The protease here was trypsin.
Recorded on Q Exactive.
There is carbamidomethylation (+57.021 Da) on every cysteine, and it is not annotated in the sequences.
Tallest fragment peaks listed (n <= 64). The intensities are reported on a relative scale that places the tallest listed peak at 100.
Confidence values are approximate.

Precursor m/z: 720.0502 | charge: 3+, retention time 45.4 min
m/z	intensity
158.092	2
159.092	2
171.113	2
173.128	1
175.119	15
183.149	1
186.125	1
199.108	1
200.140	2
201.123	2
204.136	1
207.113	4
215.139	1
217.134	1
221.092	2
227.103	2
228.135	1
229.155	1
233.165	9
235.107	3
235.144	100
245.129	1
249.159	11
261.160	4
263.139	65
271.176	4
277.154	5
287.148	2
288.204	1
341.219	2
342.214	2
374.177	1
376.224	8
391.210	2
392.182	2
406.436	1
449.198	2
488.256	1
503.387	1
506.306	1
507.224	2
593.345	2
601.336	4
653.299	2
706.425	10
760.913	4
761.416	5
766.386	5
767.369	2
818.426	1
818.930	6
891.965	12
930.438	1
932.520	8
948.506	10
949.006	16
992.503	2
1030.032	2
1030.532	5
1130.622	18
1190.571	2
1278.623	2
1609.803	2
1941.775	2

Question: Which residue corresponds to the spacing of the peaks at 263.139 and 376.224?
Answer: Subtraction gives 113.085, which matches the residue mass of leucine or isoleucine (L/I) (113.084).

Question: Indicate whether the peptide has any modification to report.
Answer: Nope.

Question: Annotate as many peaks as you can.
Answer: y1 +R at 175.119; y2 +I at 288.204; y4 +FA at 506.306; y5 +S at 593.345; y6 +L at 706.425; y8 +PE at 932.520; y10 +PT at 1130.622; y13^2 +SFR at 760.913; y14^2 +D at 818.426; y15^2 +F at 891.965; y16^2 +L at 948.506; y17^2 +Y at 1030.032; b2 +VY at 263.139; b3 +L at 376.224; b17^2 at 992.503; y1-NH3 at 158.092; y2-NH3 at 271.176; y3-NH3 at 342.214; b2-H2O at 245.129; a2 at 235.144; internal PT-CO at 171.113; internal LS-CO at 173.128; internal PT at 199.108; internal LS at 201.123; internal SF-CO at 207.113; internal PE at 227.103; internal LF-CO at 233.165; internal SF at 235.107; internal YL-CO at 249.159; internal LF at 261.160; internal YL at 277.154; internal SFR at 391.210; y13^2 M+1 at 761.416; y16^2 M+1 at 949.006

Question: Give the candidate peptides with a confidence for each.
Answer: VYLFDSFRPTPELSFAIR
P(correct): 99%

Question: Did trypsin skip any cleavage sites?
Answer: There are none.